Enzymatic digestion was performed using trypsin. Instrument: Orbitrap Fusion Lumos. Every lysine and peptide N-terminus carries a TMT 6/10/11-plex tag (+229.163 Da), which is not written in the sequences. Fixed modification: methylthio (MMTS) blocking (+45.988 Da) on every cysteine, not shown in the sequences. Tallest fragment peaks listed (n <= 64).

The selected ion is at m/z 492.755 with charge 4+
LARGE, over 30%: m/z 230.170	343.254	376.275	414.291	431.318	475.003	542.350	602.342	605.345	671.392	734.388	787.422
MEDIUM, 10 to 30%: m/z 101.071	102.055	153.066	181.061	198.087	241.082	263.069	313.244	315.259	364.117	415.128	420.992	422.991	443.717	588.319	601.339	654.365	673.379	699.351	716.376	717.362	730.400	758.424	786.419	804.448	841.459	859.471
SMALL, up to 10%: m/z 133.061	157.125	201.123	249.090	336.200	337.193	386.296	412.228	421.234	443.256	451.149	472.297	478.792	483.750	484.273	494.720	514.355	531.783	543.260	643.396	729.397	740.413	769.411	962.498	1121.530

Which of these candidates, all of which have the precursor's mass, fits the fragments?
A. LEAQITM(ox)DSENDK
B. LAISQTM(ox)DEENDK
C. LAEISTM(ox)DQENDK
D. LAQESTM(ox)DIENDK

It is D, LAQESTM(ox)DIENDK. Compare the matched b and y ions: 6 for A, 5 for B, 5 for C and 11 for D.

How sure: 99%
Peak assignments:
m/z 376.275: y1
m/z 605.345: y3
m/z 734.388: y4
m/z 962.498: y6
m/z 343.254: b1
m/z 414.291: b2
m/z 542.350: b3
m/z 671.392: b4
m/z 758.424: b5
m/z 859.471: b6
m/z 1121.530: b8
m/z 588.319: y3-NH3
m/z 716.376: y4-H2O
m/z 717.362: y4-NH3
m/z 654.365: b4-NH3
m/z 740.413: b5-H2O
m/z 841.459: b6-H2O
m/z 315.259: a1
m/z 386.296: a2
m/z 514.355: a3
m/z 643.396: a4
m/z 249.090: int. TM(ox)
m/z 263.069: int. M(ox)D
m/z 364.117: int. TM(ox)D
m/z 451.149: int. STM(ox)D
m/z 101.071: immonium Q
m/z 102.055: immonium E
m/z 230.170: cleaved tag